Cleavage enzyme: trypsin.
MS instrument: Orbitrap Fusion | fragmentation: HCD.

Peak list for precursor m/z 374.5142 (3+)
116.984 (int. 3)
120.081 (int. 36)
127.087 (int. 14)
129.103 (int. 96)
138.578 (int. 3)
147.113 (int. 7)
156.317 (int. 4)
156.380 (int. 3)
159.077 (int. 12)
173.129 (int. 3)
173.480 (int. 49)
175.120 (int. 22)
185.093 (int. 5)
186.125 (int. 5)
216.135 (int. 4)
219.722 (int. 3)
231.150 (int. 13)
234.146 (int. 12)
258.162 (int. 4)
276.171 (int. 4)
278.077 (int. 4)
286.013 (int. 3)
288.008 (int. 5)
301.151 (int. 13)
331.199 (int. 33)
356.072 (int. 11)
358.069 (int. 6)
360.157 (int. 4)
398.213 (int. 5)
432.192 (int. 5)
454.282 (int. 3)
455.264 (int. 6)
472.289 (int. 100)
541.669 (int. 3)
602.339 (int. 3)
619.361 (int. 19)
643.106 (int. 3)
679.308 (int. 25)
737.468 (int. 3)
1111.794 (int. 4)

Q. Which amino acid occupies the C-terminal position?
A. K = lysine.

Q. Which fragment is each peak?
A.
120.081	immonium F
129.103	y1-H2O
147.113	y1
186.125	b2
216.135	y2-H2O
234.146	y2
301.151	b3
331.199	y3
360.157	PFD internal
432.192	b4

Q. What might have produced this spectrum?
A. GKDMPFDPSK (prob. 0.99)

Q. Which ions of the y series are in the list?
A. y1, y2 and y3.